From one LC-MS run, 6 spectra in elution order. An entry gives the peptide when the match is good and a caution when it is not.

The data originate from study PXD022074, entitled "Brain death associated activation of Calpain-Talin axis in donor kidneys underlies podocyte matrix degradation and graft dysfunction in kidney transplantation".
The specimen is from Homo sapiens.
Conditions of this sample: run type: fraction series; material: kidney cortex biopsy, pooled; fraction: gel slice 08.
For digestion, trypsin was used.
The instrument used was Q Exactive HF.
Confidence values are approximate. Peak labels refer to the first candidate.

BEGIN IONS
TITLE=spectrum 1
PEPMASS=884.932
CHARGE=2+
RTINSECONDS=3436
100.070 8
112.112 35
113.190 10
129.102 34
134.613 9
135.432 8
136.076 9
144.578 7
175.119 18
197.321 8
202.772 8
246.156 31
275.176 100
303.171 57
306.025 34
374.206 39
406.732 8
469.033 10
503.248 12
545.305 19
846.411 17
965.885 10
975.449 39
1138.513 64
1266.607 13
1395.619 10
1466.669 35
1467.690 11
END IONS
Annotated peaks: 175.119 -> y1 +R; 246.156 -> y2 +A; 545.305 -> y5 +VAE; 846.411 -> y7 +WD; 975.449 -> y8 +E; 1138.513 -> y9 +Y; 1266.607 -> y10 +K; 303.171 -> b2 +(+26)-YL; 374.206 -> b3 +A; 503.248 -> b4 +E; 275.176 -> a2; 136.076 -> Imm-Y
Assignment: (+26)-YLAEKYEWDVAEAR
Confidence: probable, 90%
PTMs: an acetaldehyde adduct on the N-terminus
Share of listed intensity explained: 63%
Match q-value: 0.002

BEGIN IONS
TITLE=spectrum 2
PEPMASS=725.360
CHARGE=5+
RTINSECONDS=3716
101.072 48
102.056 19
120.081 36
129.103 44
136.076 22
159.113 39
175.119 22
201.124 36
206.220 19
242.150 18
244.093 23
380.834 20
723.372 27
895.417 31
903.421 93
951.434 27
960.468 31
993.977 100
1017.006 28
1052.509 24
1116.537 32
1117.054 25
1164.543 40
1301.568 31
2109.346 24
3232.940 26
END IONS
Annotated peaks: 175.119 -> y1 +R; 1164.543 -> y9; 960.468 -> y15 2+; 1017.006 -> y16 2+ +L; 1052.509 -> y17 2+ +A; 1117.054 -> y18 2+ +E; 895.417 -> y14-NH3 2+; 951.434 -> y15-H2O 2+; 201.124 -> a2; 101.072 -> Imm-Q; 102.056 -> Imm-E; 120.081 -> Imm-F; 136.076 -> Imm-Y
Assignment: IDQLEGDHQLIQEALIFDN(deam)KHTNYTMEHIR
Confidence: unlikely, 30%
Runners-up: IDQLEGDHQLIQEALIFDNKHTN(deam)YTMEHIR, unlikely, 5%

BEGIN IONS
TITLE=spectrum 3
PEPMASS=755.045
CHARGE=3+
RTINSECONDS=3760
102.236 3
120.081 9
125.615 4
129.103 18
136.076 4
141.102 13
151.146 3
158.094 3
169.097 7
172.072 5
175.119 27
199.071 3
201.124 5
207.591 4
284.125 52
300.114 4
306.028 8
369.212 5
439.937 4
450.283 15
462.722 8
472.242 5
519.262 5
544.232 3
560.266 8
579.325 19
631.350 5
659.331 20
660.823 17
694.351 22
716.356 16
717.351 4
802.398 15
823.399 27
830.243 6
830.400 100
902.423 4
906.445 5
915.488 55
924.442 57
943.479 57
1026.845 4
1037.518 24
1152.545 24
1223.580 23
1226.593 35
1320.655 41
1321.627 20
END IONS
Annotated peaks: 175.119 -> y1 +R; 450.283 -> y3 +FK; 579.325 -> y4 +E; 694.351 -> y5 +D; 823.399 -> y6 +E; 924.442 -> y7 +T; 462.722 -> y7 2+; 1037.518 -> y8 +I; 519.262 -> y8 2+; 1152.545 -> y9 +D; 1223.580 -> y10 +A; 1320.655 -> y11 +P; 660.823 -> y11 2+; 300.114 -> b2 +C(pyrocam)R; 560.266 -> b4 +LF; 659.331 -> b5 +V; 716.356 -> b6 +G; 830.400 -> b7 +N; 943.479 -> b8 +L; 472.242 -> b8 2+; 1226.593 -> b11 +PAD; 158.094 -> y1-NH3; 906.445 -> y7-H2O; 802.398 -> a7; 915.488 -> a8; 141.102 -> internal PA-CO; 169.097 -> internal PA; 172.072 -> internal GN; 284.125 -> internal PAD; 120.081 -> Imm-F
Assignment: C(pyrocam)RLFVGNLPADITEDEFKR
Confidence: likely, 75%

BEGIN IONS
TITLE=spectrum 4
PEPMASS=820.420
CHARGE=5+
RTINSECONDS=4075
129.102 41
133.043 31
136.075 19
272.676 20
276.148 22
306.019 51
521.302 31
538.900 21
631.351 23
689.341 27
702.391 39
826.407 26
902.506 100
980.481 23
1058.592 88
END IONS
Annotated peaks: 631.351 -> y5; 702.391 -> y6 +A; 902.506 -> y8 +SL; 1058.592 -> y10 +GV; 980.481 -> b27 3+; 129.102 -> y1-H2O; 133.043 -> Imm-C(cam); 136.075 -> Imm-Y
Assignment: EGEEKPPLSAETQWKDRAETVIIGGGC(cam)VGVSLAYHLAK picked at isotope +2
Confidence: possible, 50%
Runners-up: EGEEKPPLSAETQ(deam)WKDRAETVIIGGGC(cam)VGVSLAYHLAK picked at isotope +1, unlikely, 10%

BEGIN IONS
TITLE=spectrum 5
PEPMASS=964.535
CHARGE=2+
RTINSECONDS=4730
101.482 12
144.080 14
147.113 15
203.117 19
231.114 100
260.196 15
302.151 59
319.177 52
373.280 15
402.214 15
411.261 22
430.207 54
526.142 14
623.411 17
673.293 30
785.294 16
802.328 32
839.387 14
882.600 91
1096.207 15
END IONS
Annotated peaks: 147.113 -> y1 +K; 260.196 -> y2 +L; 373.280 -> y3 +L; 882.600 -> y8; 231.114 -> b2 +(+26)-FG; 302.151 -> b3 +A; 430.207 -> b4 +Q; 673.293 -> b6 +NE; 802.328 -> b7 +E; 203.117 -> a2; 402.214 -> a4; 411.261 -> internal LPSI; 623.411 -> internal PSILVL
Assignment: (+26)-FGAQNEEMLPSILVLLK
Confidence: probable, 90%
PTMs: an acetaldehyde adduct on the N-terminus
Share of listed intensity explained: 78%
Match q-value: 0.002

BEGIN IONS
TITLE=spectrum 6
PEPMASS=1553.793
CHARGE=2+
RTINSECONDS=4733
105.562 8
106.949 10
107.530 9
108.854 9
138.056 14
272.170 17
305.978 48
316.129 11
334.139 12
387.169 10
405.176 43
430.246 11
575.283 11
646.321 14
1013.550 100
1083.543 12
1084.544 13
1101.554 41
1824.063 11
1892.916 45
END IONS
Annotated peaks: 272.170 -> y2 +PR; 430.246 -> y4 +SA; 1013.550 -> y9; 1892.916 -> y16; 334.139 -> b2 +(ac)-YQ; 405.176 -> b3 +A; 575.283 -> b5 +LG; 646.321 -> b6 +A; 1101.554 -> b10; 316.129 -> b2-H2O; 387.169 -> b3-H2O; 1083.543 -> b10-H2O; 1084.544 -> b10-NH3
Assignment: (ac)-YQALGAELNVLPFC(cam)SQFIPMEIISAPR
Confidence: possible, 40%